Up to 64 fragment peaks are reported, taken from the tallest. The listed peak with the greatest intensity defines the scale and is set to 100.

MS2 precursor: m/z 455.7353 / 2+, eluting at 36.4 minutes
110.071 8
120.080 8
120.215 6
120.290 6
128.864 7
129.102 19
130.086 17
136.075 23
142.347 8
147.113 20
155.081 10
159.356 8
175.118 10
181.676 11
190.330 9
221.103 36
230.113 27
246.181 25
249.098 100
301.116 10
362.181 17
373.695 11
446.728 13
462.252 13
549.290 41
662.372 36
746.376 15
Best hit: (pyro)-QHISSEVK (confidence 99%)
Modified residues: cyclisation to pyroglutamate on the N-terminus
Monoisotopic mass: 909.4556 Da
Error: +0.5 ppm
Explained intensity: 67%
Backbone bonds with an ion: 5 of 7
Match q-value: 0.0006
Measured neutral mass: 909.456 Da
Fragment assignments:
110.071 8 imm(H)
120.080 8 ?
120.215 6 ?
120.290 6 ?
128.864 7 ?
129.102 19 y(1)-18
130.086 17 y(1)-17
136.075 23 ?
142.347 8 ?
147.113 20 y(1)
155.081 10 ?
159.356 8 ?
175.118 10 ?
181.676 11 ?
190.330 9 ?
221.103 36 a(2)
230.113 27 ?
246.181 25 y(2)
249.098 100 b(2)
301.116 10 ?
362.181 17 b(3)
373.695 11 ?
446.728 13 precursor-18^2
462.252 13 y(4)
549.290 41 y(5)
662.372 36 y(6)
746.376 15 ?

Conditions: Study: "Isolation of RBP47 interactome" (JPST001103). Taxonomy: Arabidopsis thaliana. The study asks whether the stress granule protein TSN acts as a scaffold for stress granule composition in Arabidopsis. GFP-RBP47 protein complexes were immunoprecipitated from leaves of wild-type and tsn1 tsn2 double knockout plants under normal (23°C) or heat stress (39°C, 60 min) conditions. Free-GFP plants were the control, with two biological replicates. Experimental condition: material: leaf; extract: anti-GFP immunoprecipitate, on-bead tryptic digest. Enzyme: trypsin. The mass spectrometer used for acquisition was LTQ Orbitrap.